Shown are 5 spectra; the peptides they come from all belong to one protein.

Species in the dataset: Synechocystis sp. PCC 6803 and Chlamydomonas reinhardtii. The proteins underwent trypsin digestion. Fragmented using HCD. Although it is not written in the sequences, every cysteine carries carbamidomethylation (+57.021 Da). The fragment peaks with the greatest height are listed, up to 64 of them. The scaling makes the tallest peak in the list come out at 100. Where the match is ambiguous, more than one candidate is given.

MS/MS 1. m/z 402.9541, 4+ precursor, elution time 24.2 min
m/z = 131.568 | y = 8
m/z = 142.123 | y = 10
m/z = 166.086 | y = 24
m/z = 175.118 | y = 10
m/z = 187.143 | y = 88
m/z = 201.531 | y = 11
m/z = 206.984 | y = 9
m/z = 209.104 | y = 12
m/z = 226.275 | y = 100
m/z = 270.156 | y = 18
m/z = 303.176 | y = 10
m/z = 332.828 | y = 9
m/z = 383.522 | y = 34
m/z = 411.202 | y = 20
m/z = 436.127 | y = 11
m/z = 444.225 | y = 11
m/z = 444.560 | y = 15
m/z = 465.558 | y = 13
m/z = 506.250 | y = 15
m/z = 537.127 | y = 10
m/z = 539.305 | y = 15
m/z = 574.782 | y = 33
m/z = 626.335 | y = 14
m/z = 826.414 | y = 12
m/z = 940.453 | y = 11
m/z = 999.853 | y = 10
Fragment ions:
175.12  y(1)+ +R
303.18  y(2)+ +Q
539.31  y(4)+ +HV
270.16  y(4)++
626.34  y(5)+ +S
826.41  y(7)+ +EA
940.45  y(8)+ +N
506.25  y(9)++ +A
574.78  y(10)++ +H
383.52  y(10)+++
465.56  y(12)+++ +VM[+15.9949]
187.14  a(2)+
209.10  internal HA
Putative peptide: TIVM[+15.9949]HANEASHVQR
Probability correct: 99%

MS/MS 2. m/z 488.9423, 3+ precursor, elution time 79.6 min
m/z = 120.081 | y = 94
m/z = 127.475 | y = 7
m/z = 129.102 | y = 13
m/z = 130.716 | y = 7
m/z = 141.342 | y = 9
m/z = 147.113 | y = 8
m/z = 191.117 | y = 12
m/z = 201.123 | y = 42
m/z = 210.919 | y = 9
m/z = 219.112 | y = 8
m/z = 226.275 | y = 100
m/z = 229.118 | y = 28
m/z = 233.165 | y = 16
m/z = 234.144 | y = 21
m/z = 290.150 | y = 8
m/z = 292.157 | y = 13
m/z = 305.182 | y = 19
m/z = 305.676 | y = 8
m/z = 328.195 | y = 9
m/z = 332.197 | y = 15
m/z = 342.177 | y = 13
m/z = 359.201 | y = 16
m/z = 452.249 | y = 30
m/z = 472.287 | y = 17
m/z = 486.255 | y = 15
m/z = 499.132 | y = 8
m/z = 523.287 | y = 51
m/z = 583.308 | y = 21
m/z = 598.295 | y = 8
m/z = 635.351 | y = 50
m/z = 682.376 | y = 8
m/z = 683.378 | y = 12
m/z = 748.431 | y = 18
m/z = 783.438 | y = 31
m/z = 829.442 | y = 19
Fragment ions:
147.11  y(1)+ +K
234.14  y(2)+ +S
305.18  y(3)+ +A
452.25  y(4)+ +F
523.29  y(5)+ +A
783.44  y(7)+ +FL
486.26  b(4)+
583.31  b(5)+ +P
292.16  b(5)++
682.38  b(6)+ +V
829.44  b(7)+ +F
129.10  y(1)-H2O+
191.12  internal AF-CO
219.11  internal AF
290.15  internal AFA
332.20  internal FLA
120.08  imm F
Putative peptide: LKDEPVFLAFASK
Probability correct: 99%

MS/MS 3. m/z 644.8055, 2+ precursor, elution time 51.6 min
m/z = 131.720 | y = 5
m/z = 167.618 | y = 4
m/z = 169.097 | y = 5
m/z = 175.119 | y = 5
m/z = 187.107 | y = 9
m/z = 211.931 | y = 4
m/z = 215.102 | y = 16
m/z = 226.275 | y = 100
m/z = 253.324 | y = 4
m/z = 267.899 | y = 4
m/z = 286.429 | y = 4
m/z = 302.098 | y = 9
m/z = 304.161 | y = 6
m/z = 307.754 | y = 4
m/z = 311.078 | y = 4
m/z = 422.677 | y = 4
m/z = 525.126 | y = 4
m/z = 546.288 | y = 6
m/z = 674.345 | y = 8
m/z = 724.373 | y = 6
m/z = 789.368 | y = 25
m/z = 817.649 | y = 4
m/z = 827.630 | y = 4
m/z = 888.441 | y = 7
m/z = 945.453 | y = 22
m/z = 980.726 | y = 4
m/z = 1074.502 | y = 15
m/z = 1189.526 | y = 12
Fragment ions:
175.12  y(1)+ +R
304.16  y(2)+ +E
546.29  y(4)+ +LE
674.35  y(5)+ +Q
789.37  y(6)+ +D
888.44  y(7)+ +V
945.45  y(8)+ +G
1074.50  y(9)+ +E
1189.53  y(10)+ +D
215.10  b(2)+ +VD
187.11  a(2)+
302.10  internal DEG
Putative peptide: VDEGVDQLEER
Probability correct: 99%

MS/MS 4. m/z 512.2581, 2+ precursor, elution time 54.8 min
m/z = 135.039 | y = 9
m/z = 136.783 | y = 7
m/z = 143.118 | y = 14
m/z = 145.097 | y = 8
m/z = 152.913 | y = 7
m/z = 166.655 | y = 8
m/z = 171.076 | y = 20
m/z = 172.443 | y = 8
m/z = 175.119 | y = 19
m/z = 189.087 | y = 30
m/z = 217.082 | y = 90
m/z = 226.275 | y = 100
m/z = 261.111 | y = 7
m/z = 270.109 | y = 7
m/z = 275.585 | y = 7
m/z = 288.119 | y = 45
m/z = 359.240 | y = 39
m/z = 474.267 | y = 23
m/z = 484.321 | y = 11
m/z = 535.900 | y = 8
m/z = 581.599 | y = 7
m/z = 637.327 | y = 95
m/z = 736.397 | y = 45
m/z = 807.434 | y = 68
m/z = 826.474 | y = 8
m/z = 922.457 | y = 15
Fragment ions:
175.12  y(1)+ +R
359.24  y(3)+ +AI
474.27  y(4)+ +D
637.33  y(5)+ +Y
736.40  y(6)+ +V
807.43  y(7)+ +A
922.46  y(8)+ +D
217.08  b(2)+ +TD
288.12  b(3)+ +A
270.11  b(3)-H2O+
189.09  a(2)+
Putative peptide: TDAVYDAIR
Probability correct: 99%

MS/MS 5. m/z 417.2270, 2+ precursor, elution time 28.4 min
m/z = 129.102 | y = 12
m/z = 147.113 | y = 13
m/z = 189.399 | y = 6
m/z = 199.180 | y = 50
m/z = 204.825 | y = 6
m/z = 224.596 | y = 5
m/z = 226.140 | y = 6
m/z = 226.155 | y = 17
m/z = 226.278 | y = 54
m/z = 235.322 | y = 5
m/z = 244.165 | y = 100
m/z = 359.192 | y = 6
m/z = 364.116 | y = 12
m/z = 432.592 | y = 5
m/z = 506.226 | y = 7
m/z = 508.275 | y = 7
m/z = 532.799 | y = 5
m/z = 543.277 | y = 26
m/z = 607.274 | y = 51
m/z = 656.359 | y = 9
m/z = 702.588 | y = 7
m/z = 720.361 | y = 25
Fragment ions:
147.11  y(1)+ +K
244.17  y(2)+ +P
359.19  y(3)+ +D
506.23  y(4)+ +M[+15.9949]
607.27  y(5)+ +T
720.36  y(6)+ +L
129.10  y(1)-H2O+
226.16  y(2)-H2O+
543.28  y(5)-CH4SO+
656.36  y(6)-CH4SO+
199.18  a(2)+
364.12  internal TM[+15.9949]D
Putative peptide: LLTM[+15.9949]DPK
Probability correct: 99%

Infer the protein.
Eukaryotic translation initiation factor 3 subunit C (CHLRE_04g217550v5, A0A2K3DTD5, Chlamydomonas reinhardtii).

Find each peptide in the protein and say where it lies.
LLTMDPK (235-241), VDEGVDQLEER (335-345), LKDEPVFLAFASK (390-402), TDAVYDAIR (431-439), TIVMHANEASHVQR (786-799).

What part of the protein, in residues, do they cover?
They account for 54 of the protein's 1198 residues (5%).